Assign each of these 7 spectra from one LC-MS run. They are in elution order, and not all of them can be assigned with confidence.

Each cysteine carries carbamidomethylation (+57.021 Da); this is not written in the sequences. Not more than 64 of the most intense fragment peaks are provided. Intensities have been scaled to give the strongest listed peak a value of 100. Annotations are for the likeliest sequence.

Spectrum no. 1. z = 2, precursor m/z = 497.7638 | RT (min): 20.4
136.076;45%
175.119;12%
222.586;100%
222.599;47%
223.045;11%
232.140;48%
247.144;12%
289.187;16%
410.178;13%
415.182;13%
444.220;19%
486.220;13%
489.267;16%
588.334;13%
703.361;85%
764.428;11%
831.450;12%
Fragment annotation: immonium Y (136.076) | y3+ (289.187) | internal DVAE (415.182) | y5+ (489.267) | y6+ (588.334) | y7+ (703.361) | y8+ (831.450)
Putative peptide: YKDVAEAAK, probability 95%
Elemental formula: C44H71N11O15; Calculated monoisotopic mass: 993.5131 Da; Backbone bonds with an ion: 5 of 8; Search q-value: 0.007

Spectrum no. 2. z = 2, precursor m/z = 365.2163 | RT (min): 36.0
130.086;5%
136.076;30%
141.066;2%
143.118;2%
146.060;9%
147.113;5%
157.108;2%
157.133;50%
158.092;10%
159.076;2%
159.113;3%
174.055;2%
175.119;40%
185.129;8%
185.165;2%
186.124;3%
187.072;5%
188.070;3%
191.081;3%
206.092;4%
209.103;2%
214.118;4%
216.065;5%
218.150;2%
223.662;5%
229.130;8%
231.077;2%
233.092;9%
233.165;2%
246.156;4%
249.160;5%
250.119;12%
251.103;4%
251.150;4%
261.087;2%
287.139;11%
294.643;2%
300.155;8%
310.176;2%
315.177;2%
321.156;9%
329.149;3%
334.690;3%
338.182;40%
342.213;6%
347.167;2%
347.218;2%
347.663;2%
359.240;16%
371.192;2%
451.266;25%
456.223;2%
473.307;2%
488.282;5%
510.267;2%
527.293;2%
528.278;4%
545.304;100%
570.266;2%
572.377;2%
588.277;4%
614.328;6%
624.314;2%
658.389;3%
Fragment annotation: y1-H2O+ (157.108) | a2+ (157.133) | y1-NH3+ (158.092) | internal GE-CO (159.076) | y1+ (175.119) | b2+ (185.129) | internal GE (187.072) | y2-NH3+ (229.130) | y2+ (246.156) | internal IGE (300.155) | y3-NH3+ (342.213) | y3+ (359.240) | b4+ (371.192) | y4+ (488.282) | y5-H2O+ (527.293) | y5-NH3+ (528.278) | y5+ (545.304) | y6+ (658.389)
Putative peptide: AIGELAR, probability 50%; alternatively ALGEIAR, probability 50%
Mass alone cannot separate the I and L versions.

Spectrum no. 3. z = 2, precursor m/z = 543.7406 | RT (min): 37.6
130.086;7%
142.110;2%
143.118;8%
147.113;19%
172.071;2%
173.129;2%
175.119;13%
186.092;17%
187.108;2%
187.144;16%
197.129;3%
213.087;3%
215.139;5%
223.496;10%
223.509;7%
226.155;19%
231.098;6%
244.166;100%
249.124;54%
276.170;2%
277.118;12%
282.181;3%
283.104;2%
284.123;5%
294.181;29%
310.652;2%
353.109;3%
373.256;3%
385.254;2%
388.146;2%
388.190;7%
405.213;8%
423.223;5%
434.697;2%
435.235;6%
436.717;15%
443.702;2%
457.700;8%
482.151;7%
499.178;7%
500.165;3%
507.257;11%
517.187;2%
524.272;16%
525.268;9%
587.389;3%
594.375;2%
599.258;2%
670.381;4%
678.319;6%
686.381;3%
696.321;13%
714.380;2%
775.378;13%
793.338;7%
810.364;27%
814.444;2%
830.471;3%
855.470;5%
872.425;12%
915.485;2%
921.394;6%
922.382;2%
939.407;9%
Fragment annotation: y1-NH3+ (130.086) | y1+ (147.113) | a2+ (249.124) | y2-H2O+ (276.170) | b2+ (277.118) | y2+ (294.181) | internal NGDT (388.146) | y3-H2O+ (405.213) | y3+ (423.223) | y4+ (524.272) | y6+ (696.321) | y7-NH3+ (793.338) | y7+ (810.364) | y8-H2O+ (921.394) | y8-NH3+ (922.382) | y8+ (939.407)
Putative peptide: FENGDTEFK, probability 99%
Elemental formula: C48H67N11O18; Calculated monoisotopic mass: 1085.4666 Da; Backbone bonds with an ion: 7 of 8; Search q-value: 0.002

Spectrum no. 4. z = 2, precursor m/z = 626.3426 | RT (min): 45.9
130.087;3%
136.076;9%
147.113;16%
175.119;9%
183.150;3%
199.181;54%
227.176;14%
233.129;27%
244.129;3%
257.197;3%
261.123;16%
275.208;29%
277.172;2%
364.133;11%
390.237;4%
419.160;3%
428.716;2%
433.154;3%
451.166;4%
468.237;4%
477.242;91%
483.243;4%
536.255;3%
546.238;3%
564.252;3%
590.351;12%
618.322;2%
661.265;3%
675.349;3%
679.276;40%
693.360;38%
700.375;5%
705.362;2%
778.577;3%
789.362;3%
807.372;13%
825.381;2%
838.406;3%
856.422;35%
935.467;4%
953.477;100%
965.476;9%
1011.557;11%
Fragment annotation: nothing assigned
Putative peptide: not identified

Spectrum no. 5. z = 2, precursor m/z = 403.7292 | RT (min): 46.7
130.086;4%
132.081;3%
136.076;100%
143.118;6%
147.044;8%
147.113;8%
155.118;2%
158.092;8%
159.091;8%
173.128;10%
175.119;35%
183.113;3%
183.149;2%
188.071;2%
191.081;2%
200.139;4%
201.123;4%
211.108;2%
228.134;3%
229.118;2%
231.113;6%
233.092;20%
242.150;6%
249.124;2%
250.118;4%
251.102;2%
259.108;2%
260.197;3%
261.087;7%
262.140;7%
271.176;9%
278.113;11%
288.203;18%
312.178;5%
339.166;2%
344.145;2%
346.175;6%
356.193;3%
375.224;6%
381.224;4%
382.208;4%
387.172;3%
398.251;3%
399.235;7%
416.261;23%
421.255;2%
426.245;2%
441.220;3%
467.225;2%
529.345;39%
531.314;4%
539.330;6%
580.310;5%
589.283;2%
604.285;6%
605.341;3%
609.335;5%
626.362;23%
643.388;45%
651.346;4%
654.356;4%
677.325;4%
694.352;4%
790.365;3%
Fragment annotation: nothing assigned
Putative peptide: unknown

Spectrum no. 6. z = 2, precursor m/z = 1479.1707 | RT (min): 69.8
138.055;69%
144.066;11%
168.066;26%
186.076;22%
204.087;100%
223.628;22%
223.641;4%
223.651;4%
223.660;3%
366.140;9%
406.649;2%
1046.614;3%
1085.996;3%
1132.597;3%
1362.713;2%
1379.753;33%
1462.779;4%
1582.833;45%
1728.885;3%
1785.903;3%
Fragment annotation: nothing assigned
Putative peptide: unknown

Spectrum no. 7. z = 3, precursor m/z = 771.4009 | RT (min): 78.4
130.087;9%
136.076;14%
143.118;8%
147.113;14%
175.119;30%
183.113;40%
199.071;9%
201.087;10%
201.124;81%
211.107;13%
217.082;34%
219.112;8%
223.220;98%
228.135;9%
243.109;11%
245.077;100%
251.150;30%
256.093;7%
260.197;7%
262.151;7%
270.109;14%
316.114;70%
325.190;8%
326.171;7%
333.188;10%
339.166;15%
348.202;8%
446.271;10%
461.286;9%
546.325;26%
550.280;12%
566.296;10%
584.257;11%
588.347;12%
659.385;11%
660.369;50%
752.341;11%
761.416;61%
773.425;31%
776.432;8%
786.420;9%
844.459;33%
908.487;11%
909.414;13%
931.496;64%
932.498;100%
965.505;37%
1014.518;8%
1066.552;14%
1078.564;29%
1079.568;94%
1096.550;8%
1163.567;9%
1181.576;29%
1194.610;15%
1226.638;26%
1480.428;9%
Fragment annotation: y1-NH3+ (130.087) | y1+ (147.113) | a2+ (201.124) | b2-H2O+ (211.107) | internal NGA (243.109) | y2+ (260.197) | internal NPI (325.190) | b3-H2O+ (339.166) | internal PIH (348.202) | internal PIHL (461.286) | y6+ (546.325) | y7+ (660.369) | y8+ (761.416) | y9+ (908.487) | b8+ (931.496) | y10+ (965.505) | y11+ (1066.552) | y12-H2O+ (1163.567) | y12+ (1181.576)
Putative peptide: EVQNPIHLTVDTGFTNGAGTIK, probability 90%
Elemental formula: C101H162N28O34; Calculated monoisotopic mass: 2311.1808 Da; Backbone bonds with an ion: 10 of 21; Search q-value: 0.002
Apparently also in the isolation window: DEAFFSANAAALASR, charge 2, m/z 770.87; its peaks: y1+ (175.119) | b2+ (245.077) | y2+ (262.151) | b3+ (316.114) | y3+ (333.188) | y4+ (446.271) | y6+ (588.347) | y7+ (659.385) | y8+ (773.425) | y9+ (844.459) | y11+ (1078.564)

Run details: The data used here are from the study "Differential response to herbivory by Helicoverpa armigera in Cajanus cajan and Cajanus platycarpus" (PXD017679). The biological material was derived from Cajanus cajan. Experimental condition: material: leaf. Enzymatic digestion was performed using trypsin. These spectra were measured on Q Exactive HF.